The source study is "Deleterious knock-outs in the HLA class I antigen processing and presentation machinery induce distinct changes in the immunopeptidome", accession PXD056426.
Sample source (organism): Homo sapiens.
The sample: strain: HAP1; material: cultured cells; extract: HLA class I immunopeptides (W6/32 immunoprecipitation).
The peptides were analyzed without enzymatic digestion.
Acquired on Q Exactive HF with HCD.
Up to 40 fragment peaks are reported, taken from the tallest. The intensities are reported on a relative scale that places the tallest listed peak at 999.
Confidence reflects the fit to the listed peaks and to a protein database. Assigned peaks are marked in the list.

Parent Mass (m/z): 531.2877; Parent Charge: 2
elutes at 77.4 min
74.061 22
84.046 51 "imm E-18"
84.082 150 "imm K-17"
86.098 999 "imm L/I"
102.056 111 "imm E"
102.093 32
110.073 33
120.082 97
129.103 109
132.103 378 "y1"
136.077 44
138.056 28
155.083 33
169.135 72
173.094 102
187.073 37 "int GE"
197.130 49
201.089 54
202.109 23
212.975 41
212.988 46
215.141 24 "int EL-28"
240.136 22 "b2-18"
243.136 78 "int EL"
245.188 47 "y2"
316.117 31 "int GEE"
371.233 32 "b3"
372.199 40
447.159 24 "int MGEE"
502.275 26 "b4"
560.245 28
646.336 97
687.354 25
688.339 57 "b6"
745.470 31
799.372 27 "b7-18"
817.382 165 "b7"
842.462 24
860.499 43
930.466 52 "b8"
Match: KELMGEEIL (99%)
Chemical formula: C46H80N10O16S
Mass error: +12.6 ppm
Share of listed intensity explained: 68%
Bond coverage: 5 of 8
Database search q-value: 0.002
Source protein: Leucine--tRNA ligase, cytoplasmic (LARS1, Q9P2J5)
Protein positions: 350-358
Organism: Homo sapiens